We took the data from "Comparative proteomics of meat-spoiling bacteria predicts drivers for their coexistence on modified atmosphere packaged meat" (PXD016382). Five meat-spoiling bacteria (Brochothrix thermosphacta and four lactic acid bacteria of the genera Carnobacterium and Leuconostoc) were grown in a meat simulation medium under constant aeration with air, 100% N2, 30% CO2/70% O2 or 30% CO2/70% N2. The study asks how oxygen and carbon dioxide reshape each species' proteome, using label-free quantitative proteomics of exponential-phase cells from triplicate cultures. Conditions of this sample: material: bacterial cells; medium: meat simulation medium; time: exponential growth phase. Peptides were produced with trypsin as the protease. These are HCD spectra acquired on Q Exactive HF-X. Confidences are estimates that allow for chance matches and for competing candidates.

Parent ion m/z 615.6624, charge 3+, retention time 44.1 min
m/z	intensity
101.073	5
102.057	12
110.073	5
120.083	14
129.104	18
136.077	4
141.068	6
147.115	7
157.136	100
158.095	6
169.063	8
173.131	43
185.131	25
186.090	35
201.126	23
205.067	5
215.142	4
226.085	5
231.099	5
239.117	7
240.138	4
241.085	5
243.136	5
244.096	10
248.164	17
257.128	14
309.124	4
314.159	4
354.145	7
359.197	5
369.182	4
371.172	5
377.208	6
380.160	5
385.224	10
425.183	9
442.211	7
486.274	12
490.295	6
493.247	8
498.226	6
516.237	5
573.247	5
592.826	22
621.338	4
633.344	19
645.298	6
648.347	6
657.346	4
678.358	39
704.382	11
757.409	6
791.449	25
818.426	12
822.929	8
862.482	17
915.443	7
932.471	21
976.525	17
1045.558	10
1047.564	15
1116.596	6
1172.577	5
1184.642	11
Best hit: TVMSIEPIEEEKVGQR - 90%
Mods: none; Theoretical neutral mass: 1843.9350 Da; Error: +16.5 ppm; Share of listed intensity explained: 19%; Cleavages seen: 4 of 15; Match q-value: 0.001; From protein: Chorismate synthase (aroC, A0AAW9K5P3); Protein positions: 86-101; Organism: Carnobacterium maltaromaticum; Measured neutral mass: 1843.965 Da; Residues the ladder does not order: T1-V2, S4-I5, P7-R16
Fragment annotation: 173.131 [a2], 201.126 [b2], 592.826 [y10(2+)], 102.057 [imm(E)], 1184.642 [y10], 822.929 [y14(2+)], 648.347 [y11-H2O(2+)], 757.409 [y13(2+)], 158.095 [y1-NH3], 101.073 [imm(Q)], 657.346 [y11(2+)], 314.159 [b3-H2O]
Probable second peptide in the scan: AIEEKEFQENEALNNAFTHTK, charge 4, m/z 616.56; its peaks: 147.115 [y1], 185.131 [b2], 248.164 [y2], 385.224 [y3], 486.274 [y4], 633.344 [y5], 704.382 [y6], 818.426 [y7], 932.471 [y8], 1045.558 [y9], 1116.596 [y10]